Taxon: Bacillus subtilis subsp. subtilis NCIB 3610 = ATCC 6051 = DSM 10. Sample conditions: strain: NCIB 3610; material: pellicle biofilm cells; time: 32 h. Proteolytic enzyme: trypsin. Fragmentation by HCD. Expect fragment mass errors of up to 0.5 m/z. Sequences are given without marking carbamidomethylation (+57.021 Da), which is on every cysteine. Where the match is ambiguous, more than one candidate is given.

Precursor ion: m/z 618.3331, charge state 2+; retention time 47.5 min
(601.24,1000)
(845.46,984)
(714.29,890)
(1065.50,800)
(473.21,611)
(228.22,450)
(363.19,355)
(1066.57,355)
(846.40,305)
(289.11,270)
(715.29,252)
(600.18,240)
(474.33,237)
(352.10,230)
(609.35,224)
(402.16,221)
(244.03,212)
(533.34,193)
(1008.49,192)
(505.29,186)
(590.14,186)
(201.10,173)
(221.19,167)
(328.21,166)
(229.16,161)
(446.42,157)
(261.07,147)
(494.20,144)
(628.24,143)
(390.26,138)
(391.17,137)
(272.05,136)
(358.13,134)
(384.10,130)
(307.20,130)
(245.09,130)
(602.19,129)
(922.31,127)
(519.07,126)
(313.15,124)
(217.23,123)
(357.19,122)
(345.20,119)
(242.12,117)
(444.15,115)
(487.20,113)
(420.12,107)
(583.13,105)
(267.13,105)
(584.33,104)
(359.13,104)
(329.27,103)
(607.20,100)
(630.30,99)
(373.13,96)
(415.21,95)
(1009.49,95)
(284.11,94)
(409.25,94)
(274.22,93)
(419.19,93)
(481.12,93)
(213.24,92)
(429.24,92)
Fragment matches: 228.22 = b3+, 272.05 = y2-NH3+, 289.11 = y2+, 363.19 = a4+, 373.13 = b4-H2O+, 391.17 = b4+, 402.16 = y3+, 473.21 = y4+, 474.33 = y4+ isotope, 494.20 = a5+, 533.34 = y9++, 601.24 = y5+, 602.19 = y5+ isotope, 609.35 = parent-H2O++, 714.29 = y6+, 715.29 = y6+ isotope, 845.46 = y7+, 846.40 = y7+ isotope, 1008.49 = y8+, 1009.49 = y8+ isotope, 1065.50 = y9+, 1066.57 = y9+ isotope
Sequence: GIGYMLQALNR
Certainty: secure
PTMs: none | Elemental formula: C54H90N16O15S | Monoisotopic mass: 1234.6492 Da | Mass error: +2.0 ppm | Backbone bonds with an ion: 8 of 10 | Protein's organism: Bacillus subtilis